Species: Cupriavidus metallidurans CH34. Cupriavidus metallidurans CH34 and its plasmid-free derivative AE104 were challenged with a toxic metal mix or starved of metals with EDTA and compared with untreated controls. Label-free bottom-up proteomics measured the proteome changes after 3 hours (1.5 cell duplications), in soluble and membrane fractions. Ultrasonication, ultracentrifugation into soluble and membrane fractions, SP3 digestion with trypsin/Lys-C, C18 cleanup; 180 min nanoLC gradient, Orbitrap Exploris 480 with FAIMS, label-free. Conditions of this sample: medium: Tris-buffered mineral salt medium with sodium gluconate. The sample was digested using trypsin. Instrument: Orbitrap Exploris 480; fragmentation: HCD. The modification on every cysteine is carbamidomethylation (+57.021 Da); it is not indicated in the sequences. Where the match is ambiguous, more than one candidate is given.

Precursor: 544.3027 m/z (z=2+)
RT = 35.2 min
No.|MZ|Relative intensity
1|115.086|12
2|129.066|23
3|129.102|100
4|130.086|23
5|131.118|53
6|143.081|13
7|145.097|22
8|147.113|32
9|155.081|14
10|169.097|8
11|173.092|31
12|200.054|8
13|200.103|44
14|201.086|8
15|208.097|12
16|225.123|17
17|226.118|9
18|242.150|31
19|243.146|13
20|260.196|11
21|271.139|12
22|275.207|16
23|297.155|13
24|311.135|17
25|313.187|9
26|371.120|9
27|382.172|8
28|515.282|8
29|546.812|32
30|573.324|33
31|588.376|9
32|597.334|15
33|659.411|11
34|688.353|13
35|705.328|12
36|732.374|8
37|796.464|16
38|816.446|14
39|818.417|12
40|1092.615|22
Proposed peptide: TAVKDPSELK (very strong, 99%)
PTMs: none
Elemental formula: C47H82N12O17
Explained intensity: 39%
Backbone bonds with an ion: 6 of 9
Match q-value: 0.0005
From protein: Glyceraldehyde-3-phosphate dehydrogenase (cbbG2, Q1LJ24)
Location: 76-85
Taxon: Cupriavidus metallidurans
Precursor neutral mass: 1086.591 Da
Assigned peaks:
147.11,y1
260.20,y2
573.32,y5
688.35,y6
816.45,y7
173.09,b2
515.28,b5
129.10,y1-H2O
130.09,y1-NH3
155.08,b2-H2O
145.10,a2